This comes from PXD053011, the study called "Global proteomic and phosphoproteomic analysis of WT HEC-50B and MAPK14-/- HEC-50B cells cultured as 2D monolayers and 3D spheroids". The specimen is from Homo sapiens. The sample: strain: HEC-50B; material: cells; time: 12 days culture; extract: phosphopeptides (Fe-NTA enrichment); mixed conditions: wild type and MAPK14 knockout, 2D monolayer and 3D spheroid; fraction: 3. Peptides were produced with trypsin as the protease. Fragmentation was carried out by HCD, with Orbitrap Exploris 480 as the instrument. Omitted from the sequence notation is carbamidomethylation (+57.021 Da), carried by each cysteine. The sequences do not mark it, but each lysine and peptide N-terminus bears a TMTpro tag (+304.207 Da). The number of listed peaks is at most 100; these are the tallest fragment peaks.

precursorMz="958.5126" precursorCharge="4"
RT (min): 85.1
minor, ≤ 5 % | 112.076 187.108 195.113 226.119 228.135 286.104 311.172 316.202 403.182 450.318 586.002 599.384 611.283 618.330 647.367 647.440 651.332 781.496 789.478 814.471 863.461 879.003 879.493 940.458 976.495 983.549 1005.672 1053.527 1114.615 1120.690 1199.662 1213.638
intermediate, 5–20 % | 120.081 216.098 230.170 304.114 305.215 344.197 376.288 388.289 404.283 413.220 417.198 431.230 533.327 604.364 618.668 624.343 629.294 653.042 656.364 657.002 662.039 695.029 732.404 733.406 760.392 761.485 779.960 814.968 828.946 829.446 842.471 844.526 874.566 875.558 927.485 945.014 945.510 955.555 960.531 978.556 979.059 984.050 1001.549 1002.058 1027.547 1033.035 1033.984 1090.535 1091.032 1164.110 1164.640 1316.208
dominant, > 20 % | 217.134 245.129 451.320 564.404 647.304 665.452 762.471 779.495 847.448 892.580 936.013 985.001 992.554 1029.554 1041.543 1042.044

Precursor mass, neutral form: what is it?
3830.021 Da, calculated as (m/z − 1.00728) × 4.

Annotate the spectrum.
451.320  y(1) +K
564.404  y(2) +L
665.452  y(3) +T
779.495  y(4) +N
892.580  y(5) +I
1005.672  y(6) +I
1120.690  y(7) +D
404.283  b(1) +V
533.327  b(2) +E
604.364  b(3) +A
733.406  b(4) +E
847.448  b(5) +N
960.531  b(6) +I
828.946  b(9)++ +S(ph)PK
1033.984  b(12)++ +S(ph)QD
1090.535  b(13)++ +I
647.440  y(3)-H2O
761.485  y(4)-H2O
762.471  y(4)-NH3
874.566  y(5)-H2O
875.558  y(5)-NH3
1029.554  b(7)-H3PO4
779.960  b(9)-H3PO4++
863.461  b(10)-H3PO4++
927.485  b(11)-H3PO4++
985.001  b(12)-H3PO4++
1041.543  b(13)-H3PO4++
376.288  a(1)
187.108  VS internal
216.098  NT internal
217.134  PF-CO internal
228.135  NI internal
245.129  PF internal
286.104  STD-H2O internal
304.114  STD internal
344.197  PFV internal
403.182  VSTD internal
417.198  STDI internal
431.230  PFVS internal
647.304  PFVSTD internal
1053.527  PKS(ph)QDI internal
120.081  imm(F)
305.215  tag ion
829.446  b(9)++ iso1
1042.044  b(13)-H3PO4++ iso1
1091.032  b(13)++ iso1

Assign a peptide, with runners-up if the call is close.
VEAENIS(ph)PKS(ph)QDIPFVSTDIINTLK - strong

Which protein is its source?
Cordon-bleu protein-like 1 (COBLL1, Q53SF7), residues 432 to 456.

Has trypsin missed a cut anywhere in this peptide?
Uncut after K9; total 1.